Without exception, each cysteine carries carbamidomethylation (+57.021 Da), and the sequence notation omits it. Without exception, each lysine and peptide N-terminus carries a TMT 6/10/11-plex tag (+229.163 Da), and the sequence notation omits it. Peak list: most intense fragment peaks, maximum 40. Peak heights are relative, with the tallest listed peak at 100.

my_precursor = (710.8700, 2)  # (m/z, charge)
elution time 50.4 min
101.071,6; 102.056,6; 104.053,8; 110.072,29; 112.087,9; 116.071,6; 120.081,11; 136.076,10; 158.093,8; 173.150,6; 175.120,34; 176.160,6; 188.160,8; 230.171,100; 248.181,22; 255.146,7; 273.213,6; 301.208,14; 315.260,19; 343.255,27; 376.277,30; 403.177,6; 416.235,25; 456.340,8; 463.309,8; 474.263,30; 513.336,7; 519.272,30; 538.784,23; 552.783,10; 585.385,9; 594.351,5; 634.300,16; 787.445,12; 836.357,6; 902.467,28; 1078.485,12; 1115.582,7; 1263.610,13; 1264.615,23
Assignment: LLESDDVNMR
Reliability: 0.99
Theoretical neutral mass: 1419.7231 Da; Share of listed intensity explained: 53%; Backbone bonds with an ion: 7 of 9; Protein match: Interferon-related developmental regulator 1 (IFRD1, I3KJ52); Residues: 257-266; Order taken from the database: S4-D5, V7-N8
Marked peaks:
101.071,6 unassigned; 102.056,6 imm E; 104.053,8 imm M; 110.072,29 unassigned; 112.087,9 imm R-NH3; 116.071,6 unassigned; 120.081,11 unassigned; 136.076,10 unassigned; 158.093,8 y1-NH3; 173.150,6 unassigned; 175.120,34 y1; 176.160,6 unassigned; 188.160,8 unassigned; 230.171,100 cleaved tag; 248.181,22 unassigned; 255.146,7 unassigned; 273.213,6 unassigned; 301.208,14 unassigned; 315.260,19 a1; 343.255,27 b1; 376.277,30 unassigned; 403.177,6 y3-NH3; 416.235,25 unassigned; 456.340,8 b2; 463.309,8 unassigned; 474.263,30 unassigned; 513.336,7 unassigned; 519.272,30 y4; 538.784,23 unassigned; 552.783,10 unassigned; 585.385,9 b3; 594.351,5 unassigned; 634.300,16 y5; 787.445,12 b5; 836.357,6 y7; 902.467,28 b6; 1078.485,12 y9; 1115.582,7 b8; 1263.610,13 unassigned; 1264.615,23 unassigned

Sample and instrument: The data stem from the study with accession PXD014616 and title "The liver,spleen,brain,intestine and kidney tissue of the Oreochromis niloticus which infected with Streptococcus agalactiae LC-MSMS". The sample originates from Oreochromis niloticus niloticus. Experimental condition: fraction: 5. The protease used was trypsin. Fragmentation: HCD; instrument: Q Exactive.